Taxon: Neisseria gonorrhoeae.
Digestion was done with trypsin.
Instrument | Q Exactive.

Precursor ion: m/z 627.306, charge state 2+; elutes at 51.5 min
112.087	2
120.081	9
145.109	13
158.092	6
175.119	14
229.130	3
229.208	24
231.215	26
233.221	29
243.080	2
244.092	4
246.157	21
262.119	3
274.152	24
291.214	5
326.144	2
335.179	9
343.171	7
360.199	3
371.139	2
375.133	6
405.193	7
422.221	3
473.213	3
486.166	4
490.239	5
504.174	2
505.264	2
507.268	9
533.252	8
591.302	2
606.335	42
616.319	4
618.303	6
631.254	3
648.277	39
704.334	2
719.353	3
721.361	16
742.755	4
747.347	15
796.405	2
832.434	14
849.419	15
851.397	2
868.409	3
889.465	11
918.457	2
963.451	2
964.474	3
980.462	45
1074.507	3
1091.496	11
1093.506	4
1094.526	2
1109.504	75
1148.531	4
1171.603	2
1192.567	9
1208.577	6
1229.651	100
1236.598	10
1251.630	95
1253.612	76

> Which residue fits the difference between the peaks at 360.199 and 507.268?
With a residue mass of 147.068, phenylalanine (F) matches the gap of 147.069.

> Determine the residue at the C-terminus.
R = arginine.

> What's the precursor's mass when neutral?
1252.597 Da, where the mass equals 2 times (m/z − 1.00728).

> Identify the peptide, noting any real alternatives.
[+144.1021]-EMQDVFNAR (99%)

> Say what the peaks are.
112.087  imm. R-NH3
120.081  imm. F
145.109  cleaved tag
158.092  y(1)-NH3
175.119  y(1)
229.130  y(2)-NH3
246.157  y(2)
274.152  b(1)
343.171  y(3)-NH3
360.199  y(3)
375.133  int MQD
405.193  b(2)
490.239  y(4)-NH3
507.268  y(4)
533.252  b(3)
606.335  y(5)
618.303  parent-H2O 2+
631.254  b(4)-NH3
648.277  b(4)
704.334  y(6)-NH3
719.353  a(5)
721.361  y(6)
747.347  b(5)
849.419  y(7)
980.462  y(8)
1253.612  parent

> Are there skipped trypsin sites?
Zero missed sites.

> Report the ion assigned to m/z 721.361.
What appears at m/z 721.361 is y(6), namely the last 6 residues (DVFNAR), charge 1+.